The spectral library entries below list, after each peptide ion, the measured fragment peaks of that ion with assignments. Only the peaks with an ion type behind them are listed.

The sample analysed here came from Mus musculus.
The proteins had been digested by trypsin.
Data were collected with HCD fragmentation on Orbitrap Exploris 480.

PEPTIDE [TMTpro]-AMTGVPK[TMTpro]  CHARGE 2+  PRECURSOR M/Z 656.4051
548.376 : 100 [y2]
764.435 : 50 [b5]
665.366 : 39 [b4]
736.440 : 23 [a5]
376.254 : 21 [b1]
305.216 : 17 [cleaved tag]
451.323 : 17 [y1]
507.296 : 12 [b2]
608.345 : 10 [b3]
805.516 : 8 [y5]
348.259 : 5 [a1]
647.445 : 5 [y3]
704.467 : 4 [y4]
936.558 : 4 [y6]
479.300 : 3 [a2]
Confidence: almost certain, 99%

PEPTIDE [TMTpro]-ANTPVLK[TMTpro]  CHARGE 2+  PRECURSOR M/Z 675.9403
451.323 : 100 [y1]
760.530 : 77 [y4]
305.216 : 52 [cleaved tag]
591.346 : 48 [b3]
564.408 : 38 [y2]
376.254 : 36 [b1]
787.469 : 30 [b5]
490.298 : 29 [b2]
900.553 : 20 [b6]
563.351 : 19 [a3]
975.624 : 14 [y6]
348.259 : 14 [a1]
Confidence: highly likely, 95%

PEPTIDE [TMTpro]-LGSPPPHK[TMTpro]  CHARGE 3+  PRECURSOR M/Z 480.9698
562.356 : 100 [b3]
544.345 : 38 [b3-H2O]
685.436 : 37 [y3]
451.323 : 34 [y1]
588.383 : 25 [y2]
475.323 : 23 [b2]
534.360 : 15 [a3]
391.749 : 14 [y4^2+]
305.216 : 12 [cleaved tag]
782.490 : 12 [y4]
418.301 : 9 [b1]
343.222 : 8 [y3^2+]
294.695 : 8 [y2^2+]
440.276 : 5 [y5^2+]
235.121 : 4 [internal PH]
390.306 : 3 [a1]
879.541 : 2 [y5]
207.125 : 2 [internal PH-CO]
Confidence: almost certain, 99%

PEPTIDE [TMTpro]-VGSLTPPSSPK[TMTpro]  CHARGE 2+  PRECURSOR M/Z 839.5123
916.549 : 100 [y6]
762.473 : 58 [b5]
548.376 : 51 [y2]
661.425 : 30 [b4]
404.286 : 23 [b1]
548.340 : 22 [b3]
819.496 : 19 [y5]
305.216 : 13 [cleaved tag]
635.409 : 13 [y3]
633.430 : 11 [a4]
744.463 : 11 [b5-H2O]
376.290 : 10 [a1]
1017.598 : 9 [y7]
458.778 : 9 [y6^2+]
722.442 : 9 [y4]
734.478 : 8 [a5]
461.308 : 7 [b2]
643.414 : 7 [b4-H2O]
451.323 : 6 [y1]
898.538 : 5 [y6-H2O]
1274.738 : 4 [y10]
520.345 : 4 [a3]
1130.639 : 4 [b9]
369.180 : 4 [internal PPSS]
Confidence: almost certain, 99%